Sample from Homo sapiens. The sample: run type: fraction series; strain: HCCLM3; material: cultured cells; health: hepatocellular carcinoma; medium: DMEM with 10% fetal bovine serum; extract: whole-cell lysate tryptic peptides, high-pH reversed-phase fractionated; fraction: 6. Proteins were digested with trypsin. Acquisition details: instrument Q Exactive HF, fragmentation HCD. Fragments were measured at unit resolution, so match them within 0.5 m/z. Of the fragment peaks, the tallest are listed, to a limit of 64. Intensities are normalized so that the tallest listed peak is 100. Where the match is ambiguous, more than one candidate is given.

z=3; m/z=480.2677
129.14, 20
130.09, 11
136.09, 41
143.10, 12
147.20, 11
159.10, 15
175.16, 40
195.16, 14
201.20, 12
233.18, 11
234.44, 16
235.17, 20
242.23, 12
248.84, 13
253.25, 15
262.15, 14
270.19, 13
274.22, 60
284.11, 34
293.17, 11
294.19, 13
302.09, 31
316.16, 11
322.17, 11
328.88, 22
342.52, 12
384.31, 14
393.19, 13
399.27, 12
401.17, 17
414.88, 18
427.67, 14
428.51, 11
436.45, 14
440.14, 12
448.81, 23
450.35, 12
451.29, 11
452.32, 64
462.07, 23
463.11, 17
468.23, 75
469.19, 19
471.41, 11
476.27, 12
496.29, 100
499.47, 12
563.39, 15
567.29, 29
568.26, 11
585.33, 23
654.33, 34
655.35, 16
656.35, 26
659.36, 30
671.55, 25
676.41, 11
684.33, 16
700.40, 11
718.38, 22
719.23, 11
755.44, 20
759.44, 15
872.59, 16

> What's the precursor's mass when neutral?
1437.781 Da. Working: subtract the proton mass 1.00728 from the m/z, then multiply by 3.

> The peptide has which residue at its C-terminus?
R, arginine.

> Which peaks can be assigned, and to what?
175.16,y1 +R
274.22,y2 +V
468.23,y4 +GH
567.29,y5 +V
654.33,y6 +S
755.44,y7 +T
471.41,y9^2 +SV
671.55,y12^2 +FRP
401.17,b3 +PFR
201.20,b3^2
585.33,b5 +PS
293.17,b5^2
684.33,b6 +V
284.11,y5^2 or b5-H2O^2
393.19,b7^2 or y3-H2O
427.67,y8^2 or b8-H2O^2
469.19,y4 iso1
655.35,y6 iso1

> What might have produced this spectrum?
PFRPSVTSVGHVR
ID confidence: 0.99

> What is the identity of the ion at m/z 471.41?
Ion: y9^2. m/z: 471.41. Corresponds to the last 9 residues (SVTSVGHVR), charge 2+.

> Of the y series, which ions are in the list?
y1, y2, y4, y5, y6, y7, y9 and y12.